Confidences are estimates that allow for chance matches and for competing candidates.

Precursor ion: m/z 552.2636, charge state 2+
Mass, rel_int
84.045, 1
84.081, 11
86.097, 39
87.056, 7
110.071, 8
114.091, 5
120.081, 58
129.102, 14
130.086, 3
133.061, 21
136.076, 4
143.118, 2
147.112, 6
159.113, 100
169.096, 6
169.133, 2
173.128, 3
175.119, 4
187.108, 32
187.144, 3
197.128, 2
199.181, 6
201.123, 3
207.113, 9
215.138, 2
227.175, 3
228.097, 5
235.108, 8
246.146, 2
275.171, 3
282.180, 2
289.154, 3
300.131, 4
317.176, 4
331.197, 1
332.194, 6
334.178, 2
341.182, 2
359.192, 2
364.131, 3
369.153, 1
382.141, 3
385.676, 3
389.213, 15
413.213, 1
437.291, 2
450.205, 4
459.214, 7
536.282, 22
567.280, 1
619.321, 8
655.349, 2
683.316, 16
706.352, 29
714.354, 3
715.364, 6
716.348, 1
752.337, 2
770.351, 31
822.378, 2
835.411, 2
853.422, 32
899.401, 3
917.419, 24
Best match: SVFSM(ox)FGGGAK
Posterior probability: 99%
Chemical formula: C49H74N12O15S
Mass error: +0.8 ppm
Matched intensity: 74%
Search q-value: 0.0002
Organism: Sordaria macrospora
Termini: one end was not made by the enzyme
Annotated peaks: 84.081 K-NH3 immonium; 120.081 F immonium; 129.102 y1-H2O; 130.086 y1-NH3; 147.112 y1; 159.113 a2; 169.096 b2-H2O; 187.108 b2; 201.123 y2-NH3; 207.113 internal FS-CO; 235.108 internal FS; 275.171 y3; 332.194 y4; 334.178 b3; 364.131 internal FSM(ox)-H2O; 382.141 internal FSM(ox); 385.676 y8(2+); 389.213 y5; 450.205 y9-H2O(2+); 459.214 y9(2+); 536.282 y6; 619.321 y7-CH4SO; 683.316 y7; 706.352 y8-CH4SO; 752.337 y8-H2O; 770.351 y8; 822.378 b9-CH4SO; 853.422 y9-CH4SO; 899.401 y9-H2O; 917.419 y9

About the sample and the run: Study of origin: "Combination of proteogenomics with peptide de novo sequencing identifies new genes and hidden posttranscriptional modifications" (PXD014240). The sample material stems from Sordaria macrospora. Experimental condition: strain: R19027 (wild type); genotype: wild type; genome: PRJNA391581; material: mycelium; time: 7 days; medium: BMM liquid medium; method: trypsin digestion, pH 8. Protease for the digest: trypsin.